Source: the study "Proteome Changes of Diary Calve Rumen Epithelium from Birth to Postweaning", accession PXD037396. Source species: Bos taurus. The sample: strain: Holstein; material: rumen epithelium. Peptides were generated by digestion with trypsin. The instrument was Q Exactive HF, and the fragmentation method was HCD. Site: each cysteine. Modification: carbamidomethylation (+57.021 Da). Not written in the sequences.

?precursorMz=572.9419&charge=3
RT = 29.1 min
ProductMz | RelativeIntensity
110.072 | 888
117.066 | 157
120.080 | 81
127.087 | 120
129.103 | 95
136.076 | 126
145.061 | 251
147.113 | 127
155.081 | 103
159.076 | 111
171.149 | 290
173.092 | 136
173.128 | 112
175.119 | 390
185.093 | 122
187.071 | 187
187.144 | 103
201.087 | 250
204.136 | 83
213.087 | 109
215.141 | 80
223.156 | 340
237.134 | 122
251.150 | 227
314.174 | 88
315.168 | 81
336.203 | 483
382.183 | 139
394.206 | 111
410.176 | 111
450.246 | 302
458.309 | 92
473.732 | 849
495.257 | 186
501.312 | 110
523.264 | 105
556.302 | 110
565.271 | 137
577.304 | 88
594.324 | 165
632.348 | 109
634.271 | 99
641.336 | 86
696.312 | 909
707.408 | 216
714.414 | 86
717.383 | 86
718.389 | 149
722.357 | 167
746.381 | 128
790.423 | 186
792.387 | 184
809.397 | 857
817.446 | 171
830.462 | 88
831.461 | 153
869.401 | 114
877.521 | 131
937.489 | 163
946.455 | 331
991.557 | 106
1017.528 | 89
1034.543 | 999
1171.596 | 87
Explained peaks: 175.119 [y1 +R], 501.312 [y4 +NIV], 632.348 [y5 +M], 790.423 [y7 +GT], 937.489 [y8 +F], 1034.543 [y9 +P], 1171.596 [y10 +H], 722.357 [y13^2 +GSQ], 145.061 [b2 +SG], 1017.528 [y9-17], 577.304 [y10-18^2], 641.336 [y11-18^2], 117.066 [a2], 410.176 [internal-GSQH], 110.072 [Imm-H], 120.080 [Imm-F]
Call: SGEGSQHPFGTMNIVR - 99%
Formula: C72H113N23O24S
Error: -0.6 ppm
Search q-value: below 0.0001
Protein match: Protein Hikeshi (HIKESHI, Q56JY0)
Residues: 89-104
Residues the ladder does not order: S1-G2, G4-Q6, G10-T11, N13-V15
Another precursor seems to contribute: GPNGLLVYQGK [z=2] - 147.113 [y1], 155.081 [b2], 495.257 [y4], 594.324 [y5], 707.408 [y6], 991.557 [y9]